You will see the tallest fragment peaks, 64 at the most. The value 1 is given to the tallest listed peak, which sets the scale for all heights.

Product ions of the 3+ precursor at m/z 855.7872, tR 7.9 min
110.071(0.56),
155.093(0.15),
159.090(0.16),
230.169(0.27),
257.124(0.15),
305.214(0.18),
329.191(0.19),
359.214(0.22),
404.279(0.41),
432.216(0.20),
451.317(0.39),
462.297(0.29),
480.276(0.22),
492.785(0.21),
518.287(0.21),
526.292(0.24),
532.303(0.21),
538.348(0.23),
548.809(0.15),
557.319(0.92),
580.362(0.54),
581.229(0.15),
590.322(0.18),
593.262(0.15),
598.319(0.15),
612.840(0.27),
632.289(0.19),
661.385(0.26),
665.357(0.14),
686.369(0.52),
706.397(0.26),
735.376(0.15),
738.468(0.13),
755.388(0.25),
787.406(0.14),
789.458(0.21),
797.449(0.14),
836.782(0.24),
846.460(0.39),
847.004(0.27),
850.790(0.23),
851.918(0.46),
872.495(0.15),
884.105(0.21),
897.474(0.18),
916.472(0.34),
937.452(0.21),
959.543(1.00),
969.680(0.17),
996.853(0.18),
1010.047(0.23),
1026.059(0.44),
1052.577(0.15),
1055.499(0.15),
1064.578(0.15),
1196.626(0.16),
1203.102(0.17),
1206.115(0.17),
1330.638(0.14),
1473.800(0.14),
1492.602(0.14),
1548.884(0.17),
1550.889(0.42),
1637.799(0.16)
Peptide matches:
* (+304.21)-VQEANIHQFMAQFHEK(+304.21) [99%]
Modifications: a TMTpro tag on the N-terminus and a TMTpro tag on K16
Mass error: -2.2 ppm
Bond coverage: 12 of 15
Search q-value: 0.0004
Species: Homo sapiens
Order taken from the database: Q2-E3, A4-N5, Q12-F13
Interpreted peaks:
mz,ion
959.54,b(6)
110.07,Imm-H
580.36,y(2)
686.37,b(9)++
404.28,b(1)
846.46,b(5)
451.32,y(1)
916.47,b(13)-NH3++
612.84,b(8)++
661.39,b(3)
359.21,y(3)++
532.30,y(6)++
305.21,whole tag
735.38,y(9)++
548.81,b(7)++
787.41,b(11)++

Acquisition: Organism of origin: Homo sapiens. Sample conditions: run type: fraction series; material: spinal cord tissue; extract: high-pH reversed-phase peptide fraction; fraction: 05. Protein cleavage by trypsin. Instrument = Orbitrap Astral; fragmentation = HCD.